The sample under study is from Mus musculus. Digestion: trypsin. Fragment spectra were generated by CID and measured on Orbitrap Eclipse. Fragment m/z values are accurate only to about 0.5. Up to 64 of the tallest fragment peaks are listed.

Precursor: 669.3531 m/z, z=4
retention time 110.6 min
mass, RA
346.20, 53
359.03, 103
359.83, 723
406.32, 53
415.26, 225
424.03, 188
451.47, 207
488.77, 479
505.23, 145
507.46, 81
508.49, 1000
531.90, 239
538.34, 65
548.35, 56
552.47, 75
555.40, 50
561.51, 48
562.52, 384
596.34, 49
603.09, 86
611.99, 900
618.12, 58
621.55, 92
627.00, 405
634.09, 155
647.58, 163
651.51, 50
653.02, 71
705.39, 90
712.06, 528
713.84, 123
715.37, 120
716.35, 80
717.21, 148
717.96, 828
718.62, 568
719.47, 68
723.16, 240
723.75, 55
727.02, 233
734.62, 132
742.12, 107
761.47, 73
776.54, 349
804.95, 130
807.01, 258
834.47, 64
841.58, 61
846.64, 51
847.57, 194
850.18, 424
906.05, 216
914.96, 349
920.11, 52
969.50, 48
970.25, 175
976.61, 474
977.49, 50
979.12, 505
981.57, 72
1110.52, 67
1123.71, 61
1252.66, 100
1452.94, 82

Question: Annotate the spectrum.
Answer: 451.47 y1+ +K[+304.2071] | 508.49 y2+ +G | 621.55 y3+ +I | 718.62 y4+ +P | 359.83 y4++ | 846.64 y5+ +Q | 424.03 y5++ | 531.90 y7++ +SE | 611.99 y8++ +C[+57.0215] | 712.06 y10++ +SL | 776.54 y11++ +E | 850.18 y12++ +F | 647.58 b3+ +[+304.2071]-DNL | 734.62 b4+ +S | 847.57 b5+ +L | 976.61 b6+ +E | 1123.71 b7+ +F | 562.52 b7++ | 1252.66 b8+ +E | 627.00 b8++ | 1452.94 b10+ +SL | 727.02 b10++ | 807.01 b11++ +C[+57.0215] | 979.12 b14++ +SEQ | 717.96 b10-H2O++ | 970.25 b14-H2O++ | 914.96 b13++ or y13++ | 719.47 y4+ isotope | 977.49 b6+ isotope

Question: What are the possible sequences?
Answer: [+304.2071]-DNLSLEFESLC[+57.0215]SEQPIGK[+304.2071], probability 0.99